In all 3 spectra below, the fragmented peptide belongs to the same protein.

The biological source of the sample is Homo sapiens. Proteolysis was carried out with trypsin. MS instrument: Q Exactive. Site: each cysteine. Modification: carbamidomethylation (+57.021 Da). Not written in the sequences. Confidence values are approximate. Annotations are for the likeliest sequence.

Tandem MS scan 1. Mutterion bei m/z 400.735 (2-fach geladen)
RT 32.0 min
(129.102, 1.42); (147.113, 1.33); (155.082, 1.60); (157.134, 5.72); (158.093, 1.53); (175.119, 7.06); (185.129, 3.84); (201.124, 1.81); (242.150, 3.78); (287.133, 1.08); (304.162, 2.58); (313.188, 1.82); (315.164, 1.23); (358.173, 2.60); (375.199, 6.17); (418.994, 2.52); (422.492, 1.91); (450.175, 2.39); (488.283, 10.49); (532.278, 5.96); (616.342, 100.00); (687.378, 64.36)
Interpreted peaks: 175.119 [y1 +R], 304.162 [y2 +E], 375.199 [y3 +A], 488.283 [y4 +I], 616.342 [y6 +GA], 687.378 [y7 +A], 185.129 [b2 +LA], 242.150 [b3 +G], 313.188 [b4 +A], 158.093 [y1-17], 287.133 [y2-17], 358.173 [y3-17], 157.134 [a2]
Likeliest peptide: LAGAIAER
How sure: 99%

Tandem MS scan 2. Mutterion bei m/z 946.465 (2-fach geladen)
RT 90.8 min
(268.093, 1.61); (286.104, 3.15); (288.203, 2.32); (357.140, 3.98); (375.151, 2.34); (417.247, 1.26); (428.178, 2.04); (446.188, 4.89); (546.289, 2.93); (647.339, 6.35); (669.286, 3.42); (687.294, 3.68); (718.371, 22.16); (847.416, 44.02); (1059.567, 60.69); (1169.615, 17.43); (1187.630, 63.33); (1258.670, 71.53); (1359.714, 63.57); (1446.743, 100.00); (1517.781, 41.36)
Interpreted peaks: 288.203 [y2 +LR], 417.247 [y3 +E], 546.289 [y4 +E], 647.339 [y5 +T], 718.371 [y6 +A], 847.416 [y7 +E], 1059.567 [y9 +LV], 1187.630 [y10 +Q], 1258.670 [y11 +A], 1359.714 [y12 +T], 1446.743 [y13 +S], 1517.781 [y14 +A], 375.151 [b4], 446.188 [b5 +A], 1169.615 [y10-18], 286.104 [b3-18], 357.140 [b4-18], 428.178 [b5-18], 687.294 [b8-18]
Likeliest peptide: N(+0.98)TSAASTAQLVEATEELR
How sure: 95%

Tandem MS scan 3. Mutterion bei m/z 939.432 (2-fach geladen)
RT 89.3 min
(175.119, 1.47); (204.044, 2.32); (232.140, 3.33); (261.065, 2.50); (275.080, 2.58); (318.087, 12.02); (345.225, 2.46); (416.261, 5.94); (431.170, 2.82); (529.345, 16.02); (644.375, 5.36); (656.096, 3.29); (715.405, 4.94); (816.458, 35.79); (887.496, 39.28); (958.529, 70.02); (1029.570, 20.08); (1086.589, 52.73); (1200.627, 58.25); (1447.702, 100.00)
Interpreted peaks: 175.119 [y1 +R], 232.140 [y2 +G], 345.225 [y3 +L], 416.261 [y4 +A], 529.345 [y5 +L], 644.375 [y6 +D], 715.405 [y7 +A], 816.458 [y8 +T], 887.496 [y9 +A], 958.529 [y10 +A], 1029.570 [y11 +A], 1086.589 [y12 +G], 1200.627 [y13 +N], 1447.702 [y15 +SC], 204.044 [b1 +(+43.01)-C], 261.065 [b2 +G], 318.087 [b3 +G], 431.170 [b4 +L], 275.080 [int. CN]
Likeliest peptide: (+43.01)-CGGLSCNGAAATADLALGR
How sure: 90%

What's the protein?
Laminin subunit beta-2 (LAMB2, P55268).